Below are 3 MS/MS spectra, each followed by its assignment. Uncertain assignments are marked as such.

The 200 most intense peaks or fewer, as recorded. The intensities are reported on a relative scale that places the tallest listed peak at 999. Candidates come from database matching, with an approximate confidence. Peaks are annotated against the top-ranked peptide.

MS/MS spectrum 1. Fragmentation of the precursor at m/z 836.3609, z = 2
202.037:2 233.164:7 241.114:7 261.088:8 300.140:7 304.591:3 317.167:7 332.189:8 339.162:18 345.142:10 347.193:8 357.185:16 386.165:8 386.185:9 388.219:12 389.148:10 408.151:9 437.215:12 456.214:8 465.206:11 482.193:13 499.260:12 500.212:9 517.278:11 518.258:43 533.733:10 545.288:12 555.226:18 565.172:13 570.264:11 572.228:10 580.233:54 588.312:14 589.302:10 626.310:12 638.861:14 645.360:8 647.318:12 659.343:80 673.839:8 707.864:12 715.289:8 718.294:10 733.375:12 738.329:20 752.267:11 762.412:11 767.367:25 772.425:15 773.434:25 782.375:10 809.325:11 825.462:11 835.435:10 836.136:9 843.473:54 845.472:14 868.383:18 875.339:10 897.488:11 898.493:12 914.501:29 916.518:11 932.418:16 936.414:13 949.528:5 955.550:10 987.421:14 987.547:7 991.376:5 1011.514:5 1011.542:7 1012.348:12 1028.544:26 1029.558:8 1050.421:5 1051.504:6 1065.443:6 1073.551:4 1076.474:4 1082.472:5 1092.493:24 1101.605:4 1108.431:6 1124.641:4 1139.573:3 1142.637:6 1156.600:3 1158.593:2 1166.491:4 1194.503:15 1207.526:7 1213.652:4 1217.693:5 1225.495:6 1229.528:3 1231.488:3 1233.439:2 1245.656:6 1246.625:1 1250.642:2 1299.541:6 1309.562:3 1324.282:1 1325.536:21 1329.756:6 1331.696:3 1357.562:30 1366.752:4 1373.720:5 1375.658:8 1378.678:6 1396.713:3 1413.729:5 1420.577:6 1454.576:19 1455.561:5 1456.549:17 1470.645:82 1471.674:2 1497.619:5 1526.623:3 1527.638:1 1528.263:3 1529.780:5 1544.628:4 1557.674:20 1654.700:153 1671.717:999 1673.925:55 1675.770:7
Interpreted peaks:
ion	m/z
y3	347.193
y9	1092.493
y11	1357.562
y12	1470.645
y13	1557.674
b5	580.233
b8	936.414
b9	1065.443
b10	1194.503
b11	1325.536
b12	1454.576
prec	1671.717
First choice: NSLQDQLDEEMEAK plus a sodium ion in place of a proton (+21.982 Da), site not determined (tentative)

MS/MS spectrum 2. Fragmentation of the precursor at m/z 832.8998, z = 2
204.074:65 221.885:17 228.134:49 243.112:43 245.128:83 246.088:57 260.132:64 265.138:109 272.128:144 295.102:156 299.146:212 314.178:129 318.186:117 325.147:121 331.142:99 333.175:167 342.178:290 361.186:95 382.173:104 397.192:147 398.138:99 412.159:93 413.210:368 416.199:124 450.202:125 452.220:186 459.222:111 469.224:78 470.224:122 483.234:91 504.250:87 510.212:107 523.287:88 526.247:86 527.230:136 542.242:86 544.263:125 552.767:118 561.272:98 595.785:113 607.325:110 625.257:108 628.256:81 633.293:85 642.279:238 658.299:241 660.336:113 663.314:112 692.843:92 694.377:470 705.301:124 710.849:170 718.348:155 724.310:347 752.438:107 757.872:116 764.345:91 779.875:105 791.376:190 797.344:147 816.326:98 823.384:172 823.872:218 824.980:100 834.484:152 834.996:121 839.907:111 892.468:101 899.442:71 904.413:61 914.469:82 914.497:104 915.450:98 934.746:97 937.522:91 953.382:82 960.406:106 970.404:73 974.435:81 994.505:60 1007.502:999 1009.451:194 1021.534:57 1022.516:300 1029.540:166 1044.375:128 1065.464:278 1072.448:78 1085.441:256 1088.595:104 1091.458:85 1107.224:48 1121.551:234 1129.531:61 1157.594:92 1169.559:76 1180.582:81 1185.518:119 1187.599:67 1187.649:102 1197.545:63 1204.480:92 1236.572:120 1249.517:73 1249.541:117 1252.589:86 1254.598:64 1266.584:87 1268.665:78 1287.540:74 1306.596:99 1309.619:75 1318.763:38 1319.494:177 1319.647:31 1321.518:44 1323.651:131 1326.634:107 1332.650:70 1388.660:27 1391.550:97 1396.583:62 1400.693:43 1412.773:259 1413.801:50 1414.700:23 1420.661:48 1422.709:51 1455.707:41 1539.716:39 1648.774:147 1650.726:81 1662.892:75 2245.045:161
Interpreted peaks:
ion	m/z
y3	333.175
y6	694.377
y9	1007.502
y9++	504.250
y10	1121.551
y10++	561.272
y11	1252.589
y12	1323.651
y13	1422.709
b2	243.112
b3	342.178
b4	413.210
b5	544.263
b6	658.299
b12	1332.650
y10-NH3++	552.767
y12-NH3	1306.596
b3-NH3	325.147
b5-H2O	526.247
b5-NH3	527.230
a3	314.178
VAMN internal	416.199
First choice: NQVAMNPTN(+0.98)TIFDAK (fair)

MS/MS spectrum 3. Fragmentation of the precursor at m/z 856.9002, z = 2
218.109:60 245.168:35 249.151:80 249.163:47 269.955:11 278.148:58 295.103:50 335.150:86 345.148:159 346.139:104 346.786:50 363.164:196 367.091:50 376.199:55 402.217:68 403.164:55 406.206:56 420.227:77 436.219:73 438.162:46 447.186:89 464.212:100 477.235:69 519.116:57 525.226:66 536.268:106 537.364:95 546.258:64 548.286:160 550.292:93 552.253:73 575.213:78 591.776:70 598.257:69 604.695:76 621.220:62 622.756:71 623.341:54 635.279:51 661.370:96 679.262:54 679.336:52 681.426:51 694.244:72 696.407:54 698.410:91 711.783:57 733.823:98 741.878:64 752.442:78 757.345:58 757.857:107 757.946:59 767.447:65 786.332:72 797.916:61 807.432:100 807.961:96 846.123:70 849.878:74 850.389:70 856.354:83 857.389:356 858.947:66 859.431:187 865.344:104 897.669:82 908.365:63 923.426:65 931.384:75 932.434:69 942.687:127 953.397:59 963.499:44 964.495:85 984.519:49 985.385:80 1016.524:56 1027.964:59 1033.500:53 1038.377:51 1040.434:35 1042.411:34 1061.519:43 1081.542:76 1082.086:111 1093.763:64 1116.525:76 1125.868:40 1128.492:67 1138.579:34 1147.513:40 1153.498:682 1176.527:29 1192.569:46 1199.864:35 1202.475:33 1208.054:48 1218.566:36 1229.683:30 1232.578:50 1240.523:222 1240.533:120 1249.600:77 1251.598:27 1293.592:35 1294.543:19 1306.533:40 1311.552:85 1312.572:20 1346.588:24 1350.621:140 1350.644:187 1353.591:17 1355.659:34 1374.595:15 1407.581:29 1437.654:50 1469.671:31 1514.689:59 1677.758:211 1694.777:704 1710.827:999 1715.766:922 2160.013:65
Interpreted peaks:
ion	m/z
y2	278.148
y4	420.227
y5	548.286
y6	661.370
y9	963.499
y11	1192.569
y12	1249.600
y13	1350.621
y14++	757.345
b3	363.164
b4	464.212
b6	635.279
b12	1293.592
y4-H2O	402.217
y8-NH3	859.431
y12-NH3	1232.578
b3-NH3	346.139
b4-NH3	447.186
b11-H2O	1147.513
b13-H2O	1346.588
a4	436.219
First choice: QAYTGNN(+0.98)SSQIQAAMK (fair); or QAYTGN(+0.98)NSSQIQAAMK (speculative)

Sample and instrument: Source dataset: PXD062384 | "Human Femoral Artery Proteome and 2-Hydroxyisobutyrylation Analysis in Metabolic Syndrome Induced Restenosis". The sample analysed here came from Homo sapiens. The proteins had been digested by trypsin. Tandem mass spectra were obtained on timsTOF Pro. These are deconvoluted peaks, so an ion of higher charge, the precursor included, can appear at its 1+ m/z.